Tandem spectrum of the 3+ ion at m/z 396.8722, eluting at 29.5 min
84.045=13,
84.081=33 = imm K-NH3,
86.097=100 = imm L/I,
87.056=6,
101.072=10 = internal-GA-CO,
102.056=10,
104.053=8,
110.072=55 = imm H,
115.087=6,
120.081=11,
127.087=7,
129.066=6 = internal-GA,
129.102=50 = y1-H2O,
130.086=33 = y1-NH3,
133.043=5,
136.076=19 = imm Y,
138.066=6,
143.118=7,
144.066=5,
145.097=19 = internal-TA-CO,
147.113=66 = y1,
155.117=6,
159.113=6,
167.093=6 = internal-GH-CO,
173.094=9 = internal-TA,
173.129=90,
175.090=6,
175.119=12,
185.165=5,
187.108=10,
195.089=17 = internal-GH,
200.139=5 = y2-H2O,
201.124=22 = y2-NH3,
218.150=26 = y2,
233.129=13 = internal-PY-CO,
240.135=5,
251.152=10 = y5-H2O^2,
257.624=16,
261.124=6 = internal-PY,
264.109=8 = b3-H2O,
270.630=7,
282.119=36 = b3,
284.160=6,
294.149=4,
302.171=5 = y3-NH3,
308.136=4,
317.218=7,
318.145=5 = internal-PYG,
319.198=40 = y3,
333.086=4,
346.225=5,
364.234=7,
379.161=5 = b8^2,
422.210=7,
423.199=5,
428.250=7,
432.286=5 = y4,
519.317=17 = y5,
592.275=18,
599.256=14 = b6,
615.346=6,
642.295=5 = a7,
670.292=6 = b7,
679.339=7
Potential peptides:
#1 SGHPYGASITAK - firm, 99%
Modifications: none; Mass error: +1.1 ppm; Matched intensity: 66%; Backbone bonds with an ion: 7 of 11; Taxon: Caenorhabditis elegans; Measured neutral mass: 1187.595 Da; Residues the ladder does not order: S1-H3, P4-G6

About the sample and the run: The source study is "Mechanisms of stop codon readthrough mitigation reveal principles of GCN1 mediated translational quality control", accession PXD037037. Species in the dataset: Caenorhabditis elegans and Homo sapiens. The protein sample was treated with trypsin for digestion. These are HCD spectra acquired on Q Exactive HF.